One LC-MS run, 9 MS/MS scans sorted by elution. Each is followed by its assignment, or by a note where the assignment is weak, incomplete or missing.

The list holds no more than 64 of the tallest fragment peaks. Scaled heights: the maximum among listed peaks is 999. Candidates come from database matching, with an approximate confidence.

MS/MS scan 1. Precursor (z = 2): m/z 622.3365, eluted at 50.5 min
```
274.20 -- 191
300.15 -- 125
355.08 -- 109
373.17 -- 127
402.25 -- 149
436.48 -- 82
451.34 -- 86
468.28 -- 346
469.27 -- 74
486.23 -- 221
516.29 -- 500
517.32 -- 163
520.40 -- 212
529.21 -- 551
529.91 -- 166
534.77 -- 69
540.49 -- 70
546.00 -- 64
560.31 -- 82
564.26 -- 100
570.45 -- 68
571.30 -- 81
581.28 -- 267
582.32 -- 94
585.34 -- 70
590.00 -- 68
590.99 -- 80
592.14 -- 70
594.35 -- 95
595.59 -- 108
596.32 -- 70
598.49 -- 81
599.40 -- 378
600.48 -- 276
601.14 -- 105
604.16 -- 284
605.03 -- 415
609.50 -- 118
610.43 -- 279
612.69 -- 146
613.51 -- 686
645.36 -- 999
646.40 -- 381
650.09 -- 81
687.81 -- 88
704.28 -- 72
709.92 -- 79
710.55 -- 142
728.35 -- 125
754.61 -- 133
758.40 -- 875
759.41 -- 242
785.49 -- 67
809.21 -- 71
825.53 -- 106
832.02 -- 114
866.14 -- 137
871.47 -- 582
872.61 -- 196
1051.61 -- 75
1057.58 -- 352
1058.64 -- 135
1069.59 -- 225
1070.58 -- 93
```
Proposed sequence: SVGELLQ(+0.98)NQVR 90%; alternatively SVGELLQN(+0.98)QVR 10%
Same sequence; the site is what is uncertain.
Chemical formula: C52H90N16O19
Theoretical neutral mass: 1242.6568 Da
Intensity explained: 64%
Measured neutral mass: 1242.658 Da
Peak labels (top candidate): 274.20 (y2) | 355.08 (b4-18) | 373.17 (b4) | 402.25 (y3) | 436.48 (y7(2+)) | 468.28 (b5-18) | 486.23 (b5) | 516.29 (y4) | 517.32 (y4 iso1) | 529.21 (y9(2+)) | 581.28 (b6-18) | 582.32 (b6-18 iso1) | 599.40 (b6) | 613.51 (precursor-18(2+)) | 645.36 (y5) | 646.40 (y5 iso1) | 728.35 (b7) | 758.40 (y6) | 759.41 (y6 iso1) | 871.47 (y7) | 872.61 (y7 iso1) | 1051.61 (b10-18) | 1057.58 (y9) | 1058.64 (y9 iso1) | 1069.59 (b10) | 1070.58 (b10 iso1)

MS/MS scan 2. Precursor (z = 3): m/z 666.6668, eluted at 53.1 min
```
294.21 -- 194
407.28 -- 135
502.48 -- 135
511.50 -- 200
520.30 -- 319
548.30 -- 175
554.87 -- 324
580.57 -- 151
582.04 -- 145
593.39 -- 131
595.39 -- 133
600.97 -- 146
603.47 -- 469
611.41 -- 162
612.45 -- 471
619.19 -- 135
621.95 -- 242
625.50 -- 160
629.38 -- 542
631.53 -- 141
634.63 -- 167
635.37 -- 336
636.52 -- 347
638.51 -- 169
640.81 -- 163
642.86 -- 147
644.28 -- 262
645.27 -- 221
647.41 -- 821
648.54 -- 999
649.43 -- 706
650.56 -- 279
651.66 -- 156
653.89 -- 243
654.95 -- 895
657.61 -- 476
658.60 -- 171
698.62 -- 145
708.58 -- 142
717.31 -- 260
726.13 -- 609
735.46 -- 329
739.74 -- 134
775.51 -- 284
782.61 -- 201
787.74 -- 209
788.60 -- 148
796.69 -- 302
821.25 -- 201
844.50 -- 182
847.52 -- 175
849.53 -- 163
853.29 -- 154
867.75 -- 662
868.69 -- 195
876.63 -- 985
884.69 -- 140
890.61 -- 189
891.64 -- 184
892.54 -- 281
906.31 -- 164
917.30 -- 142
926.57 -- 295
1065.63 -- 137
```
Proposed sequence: FVSTLVQDSN(+0.98)GNSQLIM(+15.99)K 95%
Chemical formula: C85H140N22O31S
Theoretical neutral mass: 1996.9776 Da
Intensity explained: 40%
Measured neutral mass: 1996.979 Da
Peak labels: 294.21 (y2) | 407.28 (y3) | 511.50 (y9(2+)) | 520.30 (y4) | 548.30 (b5) | 554.87 (y10(2+)) | 612.45 (y11(2+)) | 629.38 (b6-18) | 647.41 (b6) | 648.54 (y5) | 726.13 (y13(2+)) | 735.46 (y6) | 775.51 (b7) | 782.61 (y14(2+)) | 796.69 (b15(2+)) | 849.53 (y7) | 876.63 (y16(2+)) | 890.61 (b8)

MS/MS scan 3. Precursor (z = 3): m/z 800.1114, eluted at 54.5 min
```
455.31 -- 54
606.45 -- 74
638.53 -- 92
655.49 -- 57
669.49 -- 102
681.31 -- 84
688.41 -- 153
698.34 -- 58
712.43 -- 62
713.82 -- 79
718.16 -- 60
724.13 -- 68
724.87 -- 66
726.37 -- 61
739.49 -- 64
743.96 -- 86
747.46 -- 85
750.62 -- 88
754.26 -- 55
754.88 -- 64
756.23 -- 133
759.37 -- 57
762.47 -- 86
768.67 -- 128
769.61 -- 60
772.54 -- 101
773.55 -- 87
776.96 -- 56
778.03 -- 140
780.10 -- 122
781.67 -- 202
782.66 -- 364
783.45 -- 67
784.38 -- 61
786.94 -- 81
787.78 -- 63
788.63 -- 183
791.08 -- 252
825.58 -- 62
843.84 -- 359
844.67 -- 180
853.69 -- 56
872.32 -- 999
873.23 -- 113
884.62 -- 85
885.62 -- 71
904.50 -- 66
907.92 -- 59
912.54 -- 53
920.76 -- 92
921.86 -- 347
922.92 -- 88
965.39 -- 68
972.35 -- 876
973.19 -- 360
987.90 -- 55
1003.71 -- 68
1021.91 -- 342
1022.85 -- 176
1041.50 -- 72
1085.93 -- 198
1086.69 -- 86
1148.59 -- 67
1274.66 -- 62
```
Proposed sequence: INQVTVGPTITRYEIQPSPGVK at M+1 80%; alternatively INQVTVGPTITRYEIQ(+0.98)PSPGVK 10%
Deamidation and a 13C precursor both add about 1 Da.
Measured neutral mass: 2397.312 Da (M+1 peak)
Peak labels (top candidate): 455.31 (b4) | 655.49 (b6) | 762.47 (y21(3+)) | 778.03 (b14-18(2+)) | 786.94 (b14(2+)) | 825.58 (y8) | 843.84 (y15(2+) or b15(2+)) | 872.32 (y16(2+)) | 921.86 (y17(2+)) | 972.35 (y18(2+)) | 1021.91 (y19(2+)) | 1085.93 (y20(2+))

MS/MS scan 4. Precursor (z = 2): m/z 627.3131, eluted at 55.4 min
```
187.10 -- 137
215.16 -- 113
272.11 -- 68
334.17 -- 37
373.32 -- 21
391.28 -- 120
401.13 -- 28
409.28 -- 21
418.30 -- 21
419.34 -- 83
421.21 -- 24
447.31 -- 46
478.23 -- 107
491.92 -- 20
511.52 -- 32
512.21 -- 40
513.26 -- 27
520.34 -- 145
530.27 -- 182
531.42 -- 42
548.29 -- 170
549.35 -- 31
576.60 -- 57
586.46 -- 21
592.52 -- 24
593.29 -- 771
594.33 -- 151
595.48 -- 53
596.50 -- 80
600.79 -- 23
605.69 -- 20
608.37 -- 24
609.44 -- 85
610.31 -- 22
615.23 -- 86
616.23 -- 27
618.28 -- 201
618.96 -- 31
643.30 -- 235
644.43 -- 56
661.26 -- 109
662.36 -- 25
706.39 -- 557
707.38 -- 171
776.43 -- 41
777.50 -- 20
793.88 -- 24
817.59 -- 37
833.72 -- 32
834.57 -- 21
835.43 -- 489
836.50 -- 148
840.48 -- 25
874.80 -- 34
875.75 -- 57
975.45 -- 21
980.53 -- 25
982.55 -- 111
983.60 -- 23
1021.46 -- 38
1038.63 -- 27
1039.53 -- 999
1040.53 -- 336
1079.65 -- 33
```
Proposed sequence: TIGFELN(+0.98)GM(+15.99)VR 99%
Chemical formula: C54H88N14O18S
Theoretical neutral mass: 1252.6122 Da
Intensity explained: 84%
Measured neutral mass: 1252.612 Da
Peak labels: 187.10 (a2) | 215.16 (b2) | 272.11 (b3) | 391.28 (a4) | 418.30 (y7(2+)) | 419.34 (b4) | 421.21 (y3) | 478.23 (y4) | 520.34 (y9(2+) or a5) | 530.27 (b5-18) | 531.42 (b5-18 iso1) | 548.29 (b5) | 549.35 (b5 iso1) | 593.29 (y5) | 594.33 (y5 iso1) | 618.28 (precursor-18(2+)) | 643.30 (b6-18) | 644.43 (b6-18 iso1) | 661.26 (b6) | 662.36 (b6 iso1) | 706.39 (y6) | 707.38 (y6 iso1) | 776.43 (b7) | 777.50 (b7 iso1) | 835.43 (y7) | 836.50 (y7 iso1) | 980.53 (b9) | 982.55 (y8) | 983.60 (y8 iso1) | 1021.46 (y9-18) | 1039.53 (y9) | 1040.53 (y9 iso1) | 1079.65 (b10)

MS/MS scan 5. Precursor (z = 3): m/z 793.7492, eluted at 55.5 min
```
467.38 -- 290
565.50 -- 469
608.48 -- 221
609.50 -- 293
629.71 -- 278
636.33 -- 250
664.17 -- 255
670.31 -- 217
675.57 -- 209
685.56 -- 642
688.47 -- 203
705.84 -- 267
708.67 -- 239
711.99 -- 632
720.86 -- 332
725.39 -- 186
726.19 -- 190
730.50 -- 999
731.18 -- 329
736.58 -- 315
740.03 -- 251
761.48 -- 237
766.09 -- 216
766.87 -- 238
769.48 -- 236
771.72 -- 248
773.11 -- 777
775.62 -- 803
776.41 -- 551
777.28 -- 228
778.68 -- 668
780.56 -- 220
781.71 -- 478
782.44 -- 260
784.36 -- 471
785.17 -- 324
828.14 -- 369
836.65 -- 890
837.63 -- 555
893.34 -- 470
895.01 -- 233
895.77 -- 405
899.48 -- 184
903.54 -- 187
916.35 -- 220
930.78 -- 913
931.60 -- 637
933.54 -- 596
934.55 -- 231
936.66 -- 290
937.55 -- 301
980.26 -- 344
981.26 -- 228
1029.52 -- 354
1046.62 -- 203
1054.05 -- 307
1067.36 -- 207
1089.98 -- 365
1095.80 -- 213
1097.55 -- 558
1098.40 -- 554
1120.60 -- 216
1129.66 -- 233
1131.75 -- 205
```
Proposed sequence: ALSFVADSTDIKPVPTVSNSNSK at M+2 99%
Chemical formula: C103H169N27O37
Theoretical neutral mass: 2376.2173 Da
Intensity explained: 25%
Measured neutral mass: 2378.226 Da (M+2 peak)
Peak labels: 467.38 (y9(2+)) | 565.50 (y11(2+)) | 629.71 (y12(2+)) | 636.33 (y6) | 771.72 (b15(2+)) | 836.65 (y8) | 895.01 (y17(2+)) | 916.35 (y9-17) | 930.78 (y18(2+)) | 933.54 (y9) | 934.55 (y9 iso1) | 980.26 (y19(2+)) | 1097.55 (y21(2+)) | 1120.60 (b11) | 1129.66 (y11)

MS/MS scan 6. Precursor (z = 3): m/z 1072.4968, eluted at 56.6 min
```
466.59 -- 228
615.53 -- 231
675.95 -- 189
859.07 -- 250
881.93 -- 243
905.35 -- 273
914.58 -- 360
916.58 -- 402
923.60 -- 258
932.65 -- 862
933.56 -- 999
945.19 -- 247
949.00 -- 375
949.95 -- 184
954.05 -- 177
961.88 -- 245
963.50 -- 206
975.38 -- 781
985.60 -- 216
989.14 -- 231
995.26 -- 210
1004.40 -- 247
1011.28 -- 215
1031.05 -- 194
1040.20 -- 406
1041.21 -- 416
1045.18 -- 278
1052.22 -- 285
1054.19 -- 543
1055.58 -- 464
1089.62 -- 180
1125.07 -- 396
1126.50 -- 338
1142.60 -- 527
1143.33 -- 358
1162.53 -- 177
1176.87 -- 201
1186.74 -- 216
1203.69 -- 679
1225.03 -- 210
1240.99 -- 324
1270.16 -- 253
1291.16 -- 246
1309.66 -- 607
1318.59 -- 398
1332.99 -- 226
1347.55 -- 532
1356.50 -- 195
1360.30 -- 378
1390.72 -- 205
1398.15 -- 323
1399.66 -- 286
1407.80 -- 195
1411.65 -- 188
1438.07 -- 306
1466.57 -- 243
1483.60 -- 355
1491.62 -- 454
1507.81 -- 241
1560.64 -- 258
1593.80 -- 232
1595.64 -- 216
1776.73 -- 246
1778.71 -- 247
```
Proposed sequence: NGFKDGENIDIDFQNAQN(+0.98)DM(+15.99)PTTQSIASK 40%; alternatively NGFKDGENIDIDFQNAQNDM(+15.99)PTTQSIASK at M+1 40%
Deamidation and a 13C precursor both add about 1 Da.
Measured neutral mass: 3214.469 Da
Peak labels (top candidate): 615.53 (y6-18) | 932.65 (y9) | 945.19 (b17-18(2+)) | 954.05 (b17(2+)) | 975.38 (b9) | 1142.60 (b20(2+)) | 1186.74 (b11-17) | 1203.69 (b11) | 1309.66 (y12) | 1318.59 (b12) | 1356.50 (b24(2+)) | 1390.72 (b25-18(2+)) | 1399.66 (b25(2+)) | 1491.62 (b27(2+)) | 1593.80 (b14) | 1778.71 (b16)

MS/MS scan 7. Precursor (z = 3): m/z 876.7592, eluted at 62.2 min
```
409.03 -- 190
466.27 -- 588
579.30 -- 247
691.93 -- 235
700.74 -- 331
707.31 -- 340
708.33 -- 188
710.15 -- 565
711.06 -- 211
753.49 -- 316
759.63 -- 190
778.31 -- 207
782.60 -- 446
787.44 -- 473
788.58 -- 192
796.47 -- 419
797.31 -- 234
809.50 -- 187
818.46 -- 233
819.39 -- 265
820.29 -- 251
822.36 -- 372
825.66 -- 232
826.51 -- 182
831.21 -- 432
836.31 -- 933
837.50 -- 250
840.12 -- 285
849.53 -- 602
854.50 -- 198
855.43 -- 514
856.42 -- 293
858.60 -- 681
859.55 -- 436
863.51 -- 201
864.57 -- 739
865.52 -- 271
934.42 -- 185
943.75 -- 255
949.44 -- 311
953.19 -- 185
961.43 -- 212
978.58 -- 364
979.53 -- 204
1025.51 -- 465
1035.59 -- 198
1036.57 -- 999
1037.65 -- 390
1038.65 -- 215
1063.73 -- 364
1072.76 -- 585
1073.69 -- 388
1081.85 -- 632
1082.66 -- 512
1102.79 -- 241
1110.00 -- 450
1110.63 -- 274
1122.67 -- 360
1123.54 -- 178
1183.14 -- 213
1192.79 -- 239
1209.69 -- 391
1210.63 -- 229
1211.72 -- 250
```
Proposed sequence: TSEIYRDIGSSPDGLSIEQIGSM(+15.99)R at M+1 98%
Chemical formula: C109H179N31O42S
Theoretical neutral mass: 2626.2545 Da
Intensity explained: 44%
Measured neutral mass: 2627.256 Da (M+1 peak)
Peak labels: 466.27 (y4) | 579.30 (y5) | 707.31 (y6) | 708.33 (y6 iso1) | 710.15 (y13(2+)) | 753.49 (y14(2+)) | 796.47 (b15(2+)) | 818.46 (y7-18) | 819.39 (y7-17) | 825.66 (y16(2+)) | 836.31 (y7) | 837.50 (y7 iso1) | 840.12 (b16(2+)) | 949.44 (y8) | 961.43 (b18(2+) or b8-17) | 978.58 (b8) | 979.53 (b8 iso1) | 1035.59 (b9) | 1036.57 (y9) | 1037.65 (y9 iso1) | 1081.85 (b20(2+)) | 1110.00 (b21(2+)) | 1122.67 (b10) | 1123.54 (b10 iso1) | 1209.69 (b11) | 1210.63 (b11 iso1)

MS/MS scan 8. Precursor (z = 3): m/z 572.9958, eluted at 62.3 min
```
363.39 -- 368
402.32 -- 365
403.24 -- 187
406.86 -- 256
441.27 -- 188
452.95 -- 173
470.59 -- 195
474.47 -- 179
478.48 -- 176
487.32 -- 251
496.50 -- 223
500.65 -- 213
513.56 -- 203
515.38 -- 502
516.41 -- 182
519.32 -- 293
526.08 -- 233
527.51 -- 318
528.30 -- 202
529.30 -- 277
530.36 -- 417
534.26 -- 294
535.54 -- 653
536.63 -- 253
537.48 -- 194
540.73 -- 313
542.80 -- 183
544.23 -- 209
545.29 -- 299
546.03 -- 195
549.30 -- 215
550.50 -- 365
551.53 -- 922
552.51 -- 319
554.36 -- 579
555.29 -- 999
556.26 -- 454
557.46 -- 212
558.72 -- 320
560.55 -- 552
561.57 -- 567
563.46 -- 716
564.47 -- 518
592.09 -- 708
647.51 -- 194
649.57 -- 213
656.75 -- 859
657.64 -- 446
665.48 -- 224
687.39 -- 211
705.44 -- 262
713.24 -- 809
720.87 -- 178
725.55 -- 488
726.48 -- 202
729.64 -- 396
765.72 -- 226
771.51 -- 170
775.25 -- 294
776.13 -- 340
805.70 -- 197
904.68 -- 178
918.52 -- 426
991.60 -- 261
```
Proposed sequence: KAGYIEIESPIILNR at M+1 60%; alternatively AGYIEIESPIILNRK at M+1 40%
The evidence is split between these peptides.
Measured neutral mass: 1715.966 Da (M+1 peak)
Peak labels (top candidate): 402.32 (y3) | 406.86 (y7(2+)) | 452.95 (b8(2+)) | 496.50 (b9(2+)) | 515.38 (y4) | 516.41 (y4 iso1) | 725.55 (y6) | 726.48 (y6 iso1) | 771.51 (b14(2+)) | 904.68 (b8) | 991.60 (b9)

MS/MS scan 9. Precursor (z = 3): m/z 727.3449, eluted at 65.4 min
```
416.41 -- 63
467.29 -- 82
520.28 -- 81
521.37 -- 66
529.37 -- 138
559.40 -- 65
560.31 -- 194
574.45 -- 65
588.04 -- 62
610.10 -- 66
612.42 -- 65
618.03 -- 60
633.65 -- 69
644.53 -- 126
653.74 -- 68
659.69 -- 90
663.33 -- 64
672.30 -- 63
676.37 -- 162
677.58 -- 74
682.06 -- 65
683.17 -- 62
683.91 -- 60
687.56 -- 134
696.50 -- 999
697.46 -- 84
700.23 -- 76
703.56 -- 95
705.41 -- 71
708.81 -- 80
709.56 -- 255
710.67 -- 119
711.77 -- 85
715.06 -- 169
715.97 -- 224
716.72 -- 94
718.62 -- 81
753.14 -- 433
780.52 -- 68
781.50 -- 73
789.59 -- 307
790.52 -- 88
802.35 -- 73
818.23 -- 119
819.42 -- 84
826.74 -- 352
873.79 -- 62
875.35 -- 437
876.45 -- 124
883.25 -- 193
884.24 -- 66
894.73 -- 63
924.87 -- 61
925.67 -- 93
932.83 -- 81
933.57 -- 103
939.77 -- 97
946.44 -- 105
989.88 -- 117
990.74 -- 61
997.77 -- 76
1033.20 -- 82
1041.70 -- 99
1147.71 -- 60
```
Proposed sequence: SSQIIM(+15.99)LPGGFSAGDE(+14.02)PDGSGK 75%; alternatively SSQIIM(+15.99)LPGGFSAGD(+14.02)EPDGSGK 10%
Same sequence; the site is what is uncertain.
Measured neutral mass: 2179.013 Da
Peak labels (top candidate): 416.41 (b4) | 529.37 (b5) | 560.31 (y6) | 574.45 (b11(2+)) | 618.03 (b12(2+)) | 644.53 (b13-18(2+)) | 676.37 (b6) | 682.06 (b14(2+)) | 696.50 (y15(2+)) | 703.56 (y7) | 753.14 (y16(2+)) | 789.59 (b7) | 790.52 (b7 iso1) | 818.23 (y8) | 826.74 (y17(2+)) | 875.35 (y9) | 876.45 (y9 iso1) | 883.25 (y18(2+)) | 939.77 (y19(2+)) | 946.44 (y10) | 1147.71 (b11)

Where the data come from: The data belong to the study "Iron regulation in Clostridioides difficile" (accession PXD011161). Derived from Clostridioides difficile 050-P50-2011. Experimental condition: material: cells (cytoplasmic proteome); genotype: wild type; treatment: low iron; dose: 0.2 µM iron; time: exponential growth phase; medium: Clostridium difficile minimal medium (CDMM). The digestion used trypsin. Which instrument and fragmentation? LTQ Orbitrap Elite and CID. Fragments were measured at unit resolution, so match them within 0.5 m/z.